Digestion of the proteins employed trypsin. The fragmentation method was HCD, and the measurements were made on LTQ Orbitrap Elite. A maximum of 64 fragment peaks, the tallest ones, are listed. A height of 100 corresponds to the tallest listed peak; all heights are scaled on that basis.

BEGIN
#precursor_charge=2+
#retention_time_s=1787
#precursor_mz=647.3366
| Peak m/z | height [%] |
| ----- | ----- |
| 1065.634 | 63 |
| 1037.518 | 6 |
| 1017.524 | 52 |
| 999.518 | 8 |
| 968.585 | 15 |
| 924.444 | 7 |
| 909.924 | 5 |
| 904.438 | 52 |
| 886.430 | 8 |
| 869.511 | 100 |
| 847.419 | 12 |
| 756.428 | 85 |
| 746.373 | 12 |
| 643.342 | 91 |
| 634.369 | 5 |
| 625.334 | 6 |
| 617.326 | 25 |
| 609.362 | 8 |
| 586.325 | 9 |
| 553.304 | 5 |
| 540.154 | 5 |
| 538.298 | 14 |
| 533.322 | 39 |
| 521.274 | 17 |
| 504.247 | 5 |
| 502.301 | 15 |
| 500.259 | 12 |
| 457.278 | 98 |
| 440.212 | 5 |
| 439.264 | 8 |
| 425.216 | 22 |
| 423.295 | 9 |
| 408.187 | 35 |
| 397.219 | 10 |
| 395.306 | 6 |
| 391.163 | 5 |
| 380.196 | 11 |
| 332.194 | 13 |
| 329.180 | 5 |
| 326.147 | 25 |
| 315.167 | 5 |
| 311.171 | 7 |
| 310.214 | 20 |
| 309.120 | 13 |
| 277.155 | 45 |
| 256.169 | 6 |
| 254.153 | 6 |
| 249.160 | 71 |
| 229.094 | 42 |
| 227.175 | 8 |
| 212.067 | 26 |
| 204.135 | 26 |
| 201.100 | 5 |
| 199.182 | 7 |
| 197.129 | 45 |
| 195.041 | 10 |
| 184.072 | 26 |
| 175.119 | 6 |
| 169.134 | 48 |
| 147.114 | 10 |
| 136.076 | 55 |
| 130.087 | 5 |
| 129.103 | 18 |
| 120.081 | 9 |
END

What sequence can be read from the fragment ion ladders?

Given a precursor m/z of 647.3366 and a charge of 2+, the neutral mass equals 1292.659 Da.

Series: y; read from: C-terminus; start: water plus a proton (19.018):
y1 147.114: +128.096 = K
y2 204.135: +57.021 = G
y3 332.194: +128.059 = Q
y5 502.301: +170.107 = a mass that would fit A + V, or G + L/I
y6 617.326: +115.025 = maybe D
y7 746.373: +129.047 = E
y8 847.419: +101.046 = T
y9 904.438: +57.019 = G
y10 1017.524: +113.086 = L/I
Step from the final y ion to the whole peptide (MH+): 276.14 = a mass that would fit L/I + Y

The steps fix {276.14}LGTE{115.025}{170.107}QGK, where a mass stands for residues that they leave open. Any L could be I.

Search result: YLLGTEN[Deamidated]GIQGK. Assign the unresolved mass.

YL accounts for the 276.14 gap (calc. 276.147).
N[Deamidated] accounts for the 115.025 gap (calc. 115.027).
GI accounts for the 170.107 gap (calc. 170.106).
Whole peptide: calculated 1292.661 Da, measured 1292.659.

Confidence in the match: 99%
Ion assignments: 129.103 = y1-H2O; 130.087 = y1-NH3; 136.076 = Y immonium; 147.114 = y1; 204.135 = y2; 249.160 = a2; 277.155 = b2; 315.167 = y3-NH3; 332.194 = y3; 500.259 = y10-H2O^2; 502.301 = y5; 617.326 = y6; 746.373 = y7; 847.419 = y8; 886.430 = y9-H2O; 904.438 = y9; 999.518 = y10-H2O; 1017.524 = y10